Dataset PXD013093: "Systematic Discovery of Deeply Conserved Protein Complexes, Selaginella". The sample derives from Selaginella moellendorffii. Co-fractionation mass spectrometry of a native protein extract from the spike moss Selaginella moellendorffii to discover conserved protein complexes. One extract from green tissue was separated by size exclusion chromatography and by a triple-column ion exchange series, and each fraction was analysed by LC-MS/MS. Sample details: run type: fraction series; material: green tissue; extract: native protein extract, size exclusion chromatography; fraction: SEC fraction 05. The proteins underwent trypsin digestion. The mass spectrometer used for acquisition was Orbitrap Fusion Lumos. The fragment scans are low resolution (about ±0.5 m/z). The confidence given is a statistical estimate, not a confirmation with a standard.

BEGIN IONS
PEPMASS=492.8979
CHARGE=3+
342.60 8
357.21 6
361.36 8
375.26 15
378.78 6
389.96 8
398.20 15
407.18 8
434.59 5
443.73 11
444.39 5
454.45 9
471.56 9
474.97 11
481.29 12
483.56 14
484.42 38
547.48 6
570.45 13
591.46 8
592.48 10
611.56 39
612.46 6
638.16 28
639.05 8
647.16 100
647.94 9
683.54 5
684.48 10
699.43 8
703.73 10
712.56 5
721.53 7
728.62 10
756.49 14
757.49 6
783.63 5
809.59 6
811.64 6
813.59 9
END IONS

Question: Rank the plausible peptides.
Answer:
- ALAHAQEGEEM[Oxidation]FK	high

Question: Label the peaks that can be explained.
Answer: 361.36 = b7^2+, 375.26 = b4-18, 378.78 = y6^2+, 389.96 = b8^2+, 454.45 = b9^2+, 570.45 = y4, 592.48 = b6 or b11^2+, 611.56 = y10^2+, 647.16 = y11^2+, 699.43 = y5, 703.73 = y12^2+, 721.53 = b7, 756.49 = y6, 757.49 = y6 M+1

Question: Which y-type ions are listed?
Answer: y4, y5, y6, y10, y11 and y12.